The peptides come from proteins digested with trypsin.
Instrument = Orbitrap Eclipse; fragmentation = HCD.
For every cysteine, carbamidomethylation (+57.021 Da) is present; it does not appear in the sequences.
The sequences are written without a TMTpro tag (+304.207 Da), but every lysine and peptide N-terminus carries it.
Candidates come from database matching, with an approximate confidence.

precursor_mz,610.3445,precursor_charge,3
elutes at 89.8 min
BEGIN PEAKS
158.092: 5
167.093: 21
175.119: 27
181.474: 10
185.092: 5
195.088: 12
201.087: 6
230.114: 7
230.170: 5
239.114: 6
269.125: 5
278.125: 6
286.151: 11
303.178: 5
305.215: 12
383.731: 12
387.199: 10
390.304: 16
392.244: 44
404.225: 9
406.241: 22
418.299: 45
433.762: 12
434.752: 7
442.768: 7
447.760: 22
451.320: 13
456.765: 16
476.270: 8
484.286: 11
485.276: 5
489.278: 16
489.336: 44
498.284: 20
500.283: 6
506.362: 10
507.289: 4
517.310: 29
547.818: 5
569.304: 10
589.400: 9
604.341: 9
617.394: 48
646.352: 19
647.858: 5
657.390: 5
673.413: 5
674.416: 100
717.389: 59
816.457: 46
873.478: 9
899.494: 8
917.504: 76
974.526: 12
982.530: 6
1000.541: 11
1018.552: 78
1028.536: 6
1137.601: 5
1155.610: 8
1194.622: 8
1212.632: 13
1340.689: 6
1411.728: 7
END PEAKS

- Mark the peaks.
  158.092: y(1)-NH3+
167.093: internal GH-CO
175.119: y(1)+
195.088: internal GH
201.087: internal AE
230.114: internal TQ
239.114: internal HT
286.151: y(2)-NH3+
303.178: y(2)+
305.215: cleaved tag
387.199: y(3)-NH3+
390.304: a(1)+
404.225: y(3)+
406.241: b(5)++
418.299: b(1)+
447.760: b(6)-H2O++
456.765: b(6)++
489.336: b(2)+
498.284: b(7)-H2O++
500.283: y(4)-NH3+
507.289: b(7)++
517.310: y(4)+
547.818: b(8)-H2O++
569.304: y(10)-H2O++
589.400: a(3)+
604.341: parent-H2O+++
617.394: b(3)+
646.352: y(5)+
647.858: b(10)-H2O++
657.390: b(4)-NH3+
674.416: b(4)+
717.389: y(6)+
816.457: y(7)+
899.494: y(8)-H2O+
917.504: y(8)+
1000.541: y(9)-H2O+
1018.552: y(9)+
1137.601: y(10)-H2O+
1155.610: y(10)+
1194.622: y(11)-H2O+
1212.632: y(11)+
1340.689: y(12)+
1411.728: y(13)+

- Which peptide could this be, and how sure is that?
  LAQGHTTVAELTQR (99%)

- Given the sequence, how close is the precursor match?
  Taking 610.3449 as the calculated m/z, the error equals -0.6 ppm.